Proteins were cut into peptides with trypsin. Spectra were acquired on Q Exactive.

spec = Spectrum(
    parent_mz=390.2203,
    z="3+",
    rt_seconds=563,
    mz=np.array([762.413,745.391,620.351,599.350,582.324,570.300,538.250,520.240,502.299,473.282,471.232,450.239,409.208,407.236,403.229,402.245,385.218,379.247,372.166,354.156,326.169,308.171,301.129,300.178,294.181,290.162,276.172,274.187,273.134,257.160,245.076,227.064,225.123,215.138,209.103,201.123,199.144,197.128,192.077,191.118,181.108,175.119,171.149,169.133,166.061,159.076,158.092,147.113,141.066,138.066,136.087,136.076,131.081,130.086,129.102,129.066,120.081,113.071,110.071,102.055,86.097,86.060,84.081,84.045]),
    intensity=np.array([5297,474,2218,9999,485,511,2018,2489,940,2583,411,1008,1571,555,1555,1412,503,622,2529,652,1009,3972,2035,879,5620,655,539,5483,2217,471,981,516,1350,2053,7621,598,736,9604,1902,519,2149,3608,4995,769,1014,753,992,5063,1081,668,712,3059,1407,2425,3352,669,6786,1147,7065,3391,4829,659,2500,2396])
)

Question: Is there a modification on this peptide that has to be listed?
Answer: No.

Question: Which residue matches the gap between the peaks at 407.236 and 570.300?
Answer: The step is 163.064; tyrosine (Y) has residue mass 163.063 and matches it.

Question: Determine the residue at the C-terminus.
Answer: Arginine (R)

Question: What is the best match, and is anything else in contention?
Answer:
1. VVAHYPVEVR (99%)

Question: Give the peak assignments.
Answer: 84.045 immonium E-H2O, 102.055 immonium E, 110.071 immonium H, 136.076 immonium Y, 158.092 y(1)-NH3, 171.149 a(2), 175.119 y(1), 199.144 b(2), 257.160 y(2)-NH3, 274.187 y(2), 300.178 y(5)++, 308.171 int(VAH), 326.169 int(PVE), 372.166 int(AHY), 379.247 a(4), 385.218 y(3)-H2O, 403.229 y(3), 407.236 b(4), 450.239 y(7)++, 471.232 int(VAHY), 502.299 y(4), 570.300 b(5), 582.324 y(5)-NH3, 599.350 y(5), 745.391 y(6)-NH3, 762.413 y(6)

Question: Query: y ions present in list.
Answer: y1, y2, y3, y4, y5, y6 and y7.

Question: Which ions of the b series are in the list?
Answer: b2, b4 and b5.

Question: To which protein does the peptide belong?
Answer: L-gulonolactone oxidase (Gulo, P58710), residues 333 to 342.

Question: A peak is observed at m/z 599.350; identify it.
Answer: Assignment for m/z 599.350: y(5), i.e. the last 5 residues (PVEVR), charge 1+.